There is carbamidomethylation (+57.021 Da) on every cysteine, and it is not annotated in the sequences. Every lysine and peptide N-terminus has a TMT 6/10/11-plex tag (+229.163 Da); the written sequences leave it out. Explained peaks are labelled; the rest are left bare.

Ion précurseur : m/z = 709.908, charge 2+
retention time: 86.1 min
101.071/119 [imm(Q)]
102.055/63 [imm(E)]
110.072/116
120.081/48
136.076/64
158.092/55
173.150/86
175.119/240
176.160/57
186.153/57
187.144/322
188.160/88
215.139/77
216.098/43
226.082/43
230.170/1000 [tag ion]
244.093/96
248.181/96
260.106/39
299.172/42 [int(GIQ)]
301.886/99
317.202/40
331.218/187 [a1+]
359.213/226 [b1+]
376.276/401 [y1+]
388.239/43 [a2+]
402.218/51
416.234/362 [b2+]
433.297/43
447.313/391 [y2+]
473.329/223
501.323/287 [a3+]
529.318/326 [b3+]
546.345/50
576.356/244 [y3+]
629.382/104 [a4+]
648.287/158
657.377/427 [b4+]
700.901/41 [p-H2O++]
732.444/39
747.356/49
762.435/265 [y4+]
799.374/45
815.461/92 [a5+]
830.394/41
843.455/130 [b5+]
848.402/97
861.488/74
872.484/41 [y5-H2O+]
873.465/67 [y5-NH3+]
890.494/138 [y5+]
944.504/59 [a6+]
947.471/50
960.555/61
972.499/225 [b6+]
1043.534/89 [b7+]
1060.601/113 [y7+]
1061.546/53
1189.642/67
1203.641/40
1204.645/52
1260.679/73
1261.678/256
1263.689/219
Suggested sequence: EGIQWEAK, probability 0.99
Elemental formula: C59[13C]8H105N13[15N]2O18
Calculated mass: 1417.7971 Da
Cleavages seen: 7 of 7
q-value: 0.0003
Neutral mass: 1417.801 Da
Order not shown by the fragments: none
Likely interfering peptide: GDMDVTVPK [z=2] - b2+ 402.218, y2+ 473.329, b4+ 648.287, b5+ 747.356, b6+ 848.402, b7+ 947.471

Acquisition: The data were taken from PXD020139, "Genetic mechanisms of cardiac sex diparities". Origin (species): Mus musculus. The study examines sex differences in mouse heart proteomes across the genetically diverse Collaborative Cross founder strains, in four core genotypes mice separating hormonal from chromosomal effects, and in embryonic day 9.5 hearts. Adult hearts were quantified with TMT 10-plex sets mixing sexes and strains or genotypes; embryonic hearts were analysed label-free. Conditions of this sample: material: heart; mixed conditions: sexes and strains or genotypes in one TMT set; fraction: 3. Proteins were proteolysed with trypsin. The instrument in this experiment was Q Exactive HF; ions were fragmented by HCD.